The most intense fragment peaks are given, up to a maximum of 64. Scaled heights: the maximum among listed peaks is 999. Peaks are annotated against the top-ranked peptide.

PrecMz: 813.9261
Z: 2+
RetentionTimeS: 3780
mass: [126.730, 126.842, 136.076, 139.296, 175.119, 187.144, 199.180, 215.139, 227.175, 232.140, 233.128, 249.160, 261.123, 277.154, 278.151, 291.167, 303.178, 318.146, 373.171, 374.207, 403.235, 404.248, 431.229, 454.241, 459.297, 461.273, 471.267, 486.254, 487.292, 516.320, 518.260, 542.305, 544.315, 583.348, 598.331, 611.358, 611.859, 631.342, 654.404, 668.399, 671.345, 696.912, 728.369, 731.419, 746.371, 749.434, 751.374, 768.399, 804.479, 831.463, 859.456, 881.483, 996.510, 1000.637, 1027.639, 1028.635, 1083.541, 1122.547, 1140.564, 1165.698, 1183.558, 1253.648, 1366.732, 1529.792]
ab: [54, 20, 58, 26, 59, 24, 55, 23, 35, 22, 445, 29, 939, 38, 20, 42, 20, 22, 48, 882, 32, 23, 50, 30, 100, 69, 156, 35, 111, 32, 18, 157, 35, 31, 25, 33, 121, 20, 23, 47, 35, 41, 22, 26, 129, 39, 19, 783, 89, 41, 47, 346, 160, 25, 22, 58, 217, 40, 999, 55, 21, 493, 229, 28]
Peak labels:
m/z 175.119: y1
m/z 303.178: y3
m/z 471.267: y5
m/z 542.305: y6
m/z 671.345: y7
m/z 768.399: y8
m/z 881.483: y9
m/z 996.510: y10
m/z 1083.541: y11
m/z 1140.564: y12
m/z 1366.732: y14
m/z 1529.792: y15
m/z 261.123: b2
m/z 374.207: b3
m/z 487.292: b4
m/z 544.315: b5
m/z 631.342: b6
m/z 746.371: b7
m/z 859.456: b8
m/z 1253.648: b12
m/z 454.241: y5-NH3
m/z 751.374: y8-NH3
m/z 1122.547: y12-H2O
m/z 233.128: a2
m/z 459.297: a4
m/z 516.320: a5
m/z 831.463: a8
m/z 199.180: internal LI-CO
m/z 227.175: internal LI
m/z 249.160: internal YL-CO
m/z 277.154: internal YL
m/z 373.171: internal IGSD
m/z 136.076: imm(Y)
Top hit: PYLIGSDLPEAPAGAR (confidence 99%)
Elemental formula: C73H115N19O23
Intensity explained: 85%
From protein: Methylisocitrate lyase (Pden_1346, A1B1Q6)
Position in protein: 3-18
Species: Paracoccus denitrificans
Observed mass: 1625.838 Da
Specificity: one end was not made by the enzyme
Stretches of unproven order: G14-A15

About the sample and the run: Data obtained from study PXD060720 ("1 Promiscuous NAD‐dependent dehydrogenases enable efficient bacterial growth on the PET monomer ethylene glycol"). This sample is of Paracoccus denitrificans SD1 origin. Sample details: material: cells. enzyme=trypsin. Setup: Orbitrap Exploris 480, HCD.